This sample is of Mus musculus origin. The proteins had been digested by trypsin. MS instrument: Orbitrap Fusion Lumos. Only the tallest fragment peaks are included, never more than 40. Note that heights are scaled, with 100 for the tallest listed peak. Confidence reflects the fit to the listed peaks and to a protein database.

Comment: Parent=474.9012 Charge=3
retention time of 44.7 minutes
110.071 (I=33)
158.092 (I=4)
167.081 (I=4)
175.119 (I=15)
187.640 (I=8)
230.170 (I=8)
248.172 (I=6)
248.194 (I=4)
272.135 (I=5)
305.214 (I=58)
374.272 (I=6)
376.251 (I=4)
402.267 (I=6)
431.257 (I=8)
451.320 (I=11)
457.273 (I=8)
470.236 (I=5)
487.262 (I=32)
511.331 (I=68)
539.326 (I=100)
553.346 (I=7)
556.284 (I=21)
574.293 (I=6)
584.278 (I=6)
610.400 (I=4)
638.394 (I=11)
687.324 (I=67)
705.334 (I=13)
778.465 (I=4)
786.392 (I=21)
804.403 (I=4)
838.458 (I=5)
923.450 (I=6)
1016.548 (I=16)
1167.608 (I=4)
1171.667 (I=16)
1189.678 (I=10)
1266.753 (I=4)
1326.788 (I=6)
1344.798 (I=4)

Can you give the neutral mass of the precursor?
Neutral mass: 1421.682 Da; formula: (m/z − 1.00728) × 3.

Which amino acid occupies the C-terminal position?
That is arginine (R).

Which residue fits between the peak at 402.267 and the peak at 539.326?
Gap of 137.059 observed, consistent with residue mass 137.059 for histidine (H).

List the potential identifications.
(tmtpro)-PHVMS(ph)PTNR
Chance of being right: 99%

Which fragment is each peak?
175.119	y1
487.262	y4
402.267	b1
539.326	b2
638.394	b3
158.092	y1-17
272.135	y2-17
470.236	y4-17
556.284	y5-98
687.324	y6-98
786.392	y7-98
923.450	y8-98
838.458	b5-98
374.272	a1
511.331	a2
610.400	a3
110.071	Imm-H
305.214	intact tag

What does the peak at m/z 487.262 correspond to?
m/z 487.262 is due to y4, that is, the last 4 residues (PTNR), charge 1+.

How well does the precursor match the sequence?
The calculated m/z comes out at 474.9010, for an error of +0.5 ppm.

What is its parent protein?
Arginine-glutamic acid dipeptide repeats protein (Rere, Q80TZ9), residues 1254 to 1262.